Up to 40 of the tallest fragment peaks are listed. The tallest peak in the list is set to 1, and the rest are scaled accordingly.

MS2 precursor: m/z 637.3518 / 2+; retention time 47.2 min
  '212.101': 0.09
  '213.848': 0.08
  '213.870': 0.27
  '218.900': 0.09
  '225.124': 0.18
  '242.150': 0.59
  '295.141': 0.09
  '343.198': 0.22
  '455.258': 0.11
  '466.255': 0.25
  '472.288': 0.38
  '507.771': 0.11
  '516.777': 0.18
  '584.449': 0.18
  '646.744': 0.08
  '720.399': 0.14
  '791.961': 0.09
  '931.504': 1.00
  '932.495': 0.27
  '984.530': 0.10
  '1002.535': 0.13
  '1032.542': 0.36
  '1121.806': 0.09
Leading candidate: LQTPNTFPK[+72.0211]R, possible
Observed mass: 1272.689 Da
Labelled peaks:
  '212.101': 0.09 [internal PN]
  '213.848': 0.08 [n/a]
  '213.870': 0.27 [n/a]
  '218.900': 0.09 [n/a]
  '225.124': 0.18 [b2-NH3]
  '242.150': 0.59 [b2]
  '295.141': 0.09 [n/a]
  '343.198': 0.22 [b3]
  '455.258': 0.11 [y3-NH3]
  '466.255': 0.25 [y7++]
  '472.288': 0.38 [y3]
  '507.771': 0.11 [y8-H2O++]
  '516.777': 0.18 [y8++]
  '584.449': 0.18 [n/a]
  '646.744': 0.08 [n/a]
  '720.399': 0.14 [y5]
  '791.961': 0.09 [n/a]
  '931.504': 1.00 [y7]
  '932.495': 0.27 [n/a]
  '984.530': 0.10 [n/a]
  '1002.535': 0.13 [n/a]
  '1032.542': 0.36 [y8]
  '1121.806': 0.09 [n/a]

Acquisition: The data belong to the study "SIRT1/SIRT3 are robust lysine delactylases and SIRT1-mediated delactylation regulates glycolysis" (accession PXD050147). Sample species: Homo sapiens. The study asks whether the sirtuins SIRT1 and SIRT3 remove lysine lactylation (Kla) and which proteins they target. Proteins from wild-type, SIRT1 knockout and SIRT3 knockout HepG2 cells were digested, and lactylated or acetylated peptides were enriched with pan-specific antibodies and quantified. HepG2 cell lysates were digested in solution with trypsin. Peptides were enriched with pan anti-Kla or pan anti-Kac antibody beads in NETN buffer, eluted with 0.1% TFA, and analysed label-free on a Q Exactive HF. Conditions of this sample: strain: HepG2; material: cells; health: hepatoblastoma; genotype: SIRT1 knockout; extract: lysine lactylation peptide enrichment (pan anti-Kla). Cleavage enzyme: trypsin. Fragment spectra were generated by HCD and measured on Q Exactive HF.